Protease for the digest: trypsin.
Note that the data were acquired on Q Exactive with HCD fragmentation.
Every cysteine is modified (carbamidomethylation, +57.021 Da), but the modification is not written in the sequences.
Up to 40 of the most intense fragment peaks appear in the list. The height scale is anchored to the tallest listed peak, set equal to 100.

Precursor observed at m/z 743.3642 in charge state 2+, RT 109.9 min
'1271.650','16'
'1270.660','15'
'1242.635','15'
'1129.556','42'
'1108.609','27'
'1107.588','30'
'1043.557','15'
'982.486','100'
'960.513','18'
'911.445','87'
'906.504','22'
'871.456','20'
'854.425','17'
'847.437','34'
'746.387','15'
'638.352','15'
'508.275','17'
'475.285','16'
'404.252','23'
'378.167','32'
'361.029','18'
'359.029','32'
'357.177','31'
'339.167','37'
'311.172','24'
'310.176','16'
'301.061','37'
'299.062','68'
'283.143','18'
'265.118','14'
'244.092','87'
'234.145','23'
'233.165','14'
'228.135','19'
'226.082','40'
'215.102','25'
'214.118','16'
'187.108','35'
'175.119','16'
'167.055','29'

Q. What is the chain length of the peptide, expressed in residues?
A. Length: 14 residues.

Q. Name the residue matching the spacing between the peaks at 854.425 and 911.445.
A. Observed difference: 57.020. Matching residue: glycine (G). Residue mass: 57.021.

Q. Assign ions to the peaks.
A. y2 at 234.145, y4 at 404.252, y5 at 475.285, y6 at 638.352, y8 at 854.425, y9 at 911.445, y10 at 982.486, y11 at 1129.556, y12 at 1242.635, b2 at 244.092, b3 at 357.177, b2-18 at 226.082, b3-18 at 339.167, int(NL) at 228.135

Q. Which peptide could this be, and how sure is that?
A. ENLFAGSEYAGLSK
ID confidence: 99%

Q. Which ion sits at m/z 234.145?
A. The m/z 234.145 peak is y2, meaning the last 2 residues (SK), charge 1+.

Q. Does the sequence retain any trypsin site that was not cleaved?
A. No missed cleavages.

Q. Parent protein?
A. Glutamine synthetase (glnA, O66514), residues 279 to 292.